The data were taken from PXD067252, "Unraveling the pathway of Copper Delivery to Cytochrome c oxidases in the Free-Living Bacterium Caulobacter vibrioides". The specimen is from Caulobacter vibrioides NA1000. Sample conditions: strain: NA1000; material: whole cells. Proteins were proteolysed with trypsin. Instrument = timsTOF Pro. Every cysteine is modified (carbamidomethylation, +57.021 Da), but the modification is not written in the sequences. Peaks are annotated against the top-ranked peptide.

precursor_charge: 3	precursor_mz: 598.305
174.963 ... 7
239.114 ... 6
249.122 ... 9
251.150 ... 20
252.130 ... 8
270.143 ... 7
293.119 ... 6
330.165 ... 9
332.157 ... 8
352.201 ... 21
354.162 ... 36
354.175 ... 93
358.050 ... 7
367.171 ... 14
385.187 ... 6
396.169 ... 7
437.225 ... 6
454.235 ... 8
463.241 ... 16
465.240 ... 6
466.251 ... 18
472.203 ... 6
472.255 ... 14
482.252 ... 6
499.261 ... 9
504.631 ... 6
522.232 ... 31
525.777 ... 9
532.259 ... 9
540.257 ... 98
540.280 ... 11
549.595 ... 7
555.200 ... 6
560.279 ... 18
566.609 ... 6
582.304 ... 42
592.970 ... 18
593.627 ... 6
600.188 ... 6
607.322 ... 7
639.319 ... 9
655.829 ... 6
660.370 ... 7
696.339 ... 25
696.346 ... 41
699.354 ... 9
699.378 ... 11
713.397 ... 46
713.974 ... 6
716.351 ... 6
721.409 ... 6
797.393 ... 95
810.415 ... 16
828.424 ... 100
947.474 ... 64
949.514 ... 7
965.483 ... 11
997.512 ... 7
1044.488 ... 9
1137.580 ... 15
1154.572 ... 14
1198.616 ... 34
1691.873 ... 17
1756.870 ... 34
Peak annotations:
m/z 354.175: y3+
m/z 540.257: y4+
m/z 639.319: y5+
m/z 696.346: y6+
m/z 797.393: y7+
m/z 965.483: y9+
m/z 251.150: b2+
m/z 352.201: b3+
m/z 499.261: b4+
m/z 713.397: b6+
m/z 828.424: b7+
m/z 463.241: b8++
m/z 1154.572: b11+
m/z 239.114: y2-H2O+
m/z 947.474: y9-H2O+
m/z 582.304: b5-H2O+
m/z 810.415: b7-H2O+
m/z 454.235: b8-H2O++
m/z 540.280: b10-H2O++
m/z 249.122: int. TF
m/z 270.143: int. PAT
m/z 330.165: int. TID
m/z 385.187: int. WPT
Sequence: IHTFTIDPATGVWPTH (99%)
Elemental formula: C84H121N21O23
Monoisotopic mass: 1791.8944 Da
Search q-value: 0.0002
Precursor neutral mass: 1791.893 Da
Termini: one end was not made by the enzyme
Order taken from the database: I1-H2, T5-I6, P14-H16